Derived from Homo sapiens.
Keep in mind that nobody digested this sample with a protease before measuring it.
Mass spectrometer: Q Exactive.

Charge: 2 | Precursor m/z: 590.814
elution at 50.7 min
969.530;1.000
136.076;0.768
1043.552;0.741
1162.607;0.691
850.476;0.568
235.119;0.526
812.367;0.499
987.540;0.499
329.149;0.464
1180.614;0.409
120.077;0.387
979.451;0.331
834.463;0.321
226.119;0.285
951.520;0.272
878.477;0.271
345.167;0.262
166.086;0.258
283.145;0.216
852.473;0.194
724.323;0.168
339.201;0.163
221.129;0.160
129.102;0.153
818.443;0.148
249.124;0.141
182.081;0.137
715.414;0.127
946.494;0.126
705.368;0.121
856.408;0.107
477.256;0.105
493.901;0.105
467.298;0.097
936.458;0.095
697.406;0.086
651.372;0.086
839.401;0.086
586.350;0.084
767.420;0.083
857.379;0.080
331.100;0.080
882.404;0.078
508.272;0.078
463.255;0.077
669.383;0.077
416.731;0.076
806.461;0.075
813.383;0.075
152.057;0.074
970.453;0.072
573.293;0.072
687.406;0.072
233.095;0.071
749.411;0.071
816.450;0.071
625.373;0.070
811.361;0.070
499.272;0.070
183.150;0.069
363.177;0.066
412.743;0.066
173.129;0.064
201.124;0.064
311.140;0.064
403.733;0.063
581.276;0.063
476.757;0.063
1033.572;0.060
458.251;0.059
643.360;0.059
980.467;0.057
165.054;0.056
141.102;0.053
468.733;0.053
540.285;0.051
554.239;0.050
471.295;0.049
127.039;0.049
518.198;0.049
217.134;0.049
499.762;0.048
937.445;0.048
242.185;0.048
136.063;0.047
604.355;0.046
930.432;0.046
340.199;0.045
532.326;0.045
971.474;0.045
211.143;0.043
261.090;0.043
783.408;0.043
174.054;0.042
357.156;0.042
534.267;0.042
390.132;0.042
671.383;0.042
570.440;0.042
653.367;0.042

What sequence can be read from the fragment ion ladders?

At charge 2+, a precursor m/z of 590.814 gives a neutral mass of 1179.613 Da.

y-ion series, C-terminus onward, starting at 19.018 (water plus a proton):
y1 166.086: +147.068 = F
y2 329.149: +163.063 = Y
y? 705.368: +376.219 = a gap, not read here
y? 818.443: +113.075 = L/I
y? 946.494: +128.051 = Q
y? 1043.552: +97.058 = P
Delta (MH+ - last y): 137.07 = H

b ions: N-terminus first, starting mass one proton (1.007):
b2 235.119: +234.112 = possibly A + Y, or F + S, or H + P
b3 363.177: +128.058 = Q
b5 604.355: +241.178 = possibly K + L/I
b7 852.473: +248.118 = possibly F + T
Remaining mass between the last b ion and MH+ - H2O: 310.14 = possibly F + Y

From b 604.355, y 705.368 and the neutral mass: 128.10 = K

What the steps support is HPQLK{248.118}YF; they leave the rest open. L is written for L/I.

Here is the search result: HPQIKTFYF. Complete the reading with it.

Gap 248.118 -> TF (248.116)
Its calculated mass is 1179.608 Da, and the precursor gives 1179.613.

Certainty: 99%
Peak annotations: 136.076 Imm-Y, 1043.552 y8, 235.119 b2, 329.149 y2, 1180.614 precursor, 834.463 b7-18, 345.167 b3-18, 166.086 y1, 852.473 b7, 339.201 int. PQI, 818.443 y6, 715.414 int. PQIKTF, 946.494 y7, 705.368 y5, 467.298 int. PQIK, 586.350 b5-18, 508.272 b8^2+, 499.272 b8-18^2+, 363.177 b3, 311.140 y2-18, 458.251 b4-18, 540.285 int. KTFY, 471.295 int. QIKT, 499.762 b8-17^2+, 604.355 b5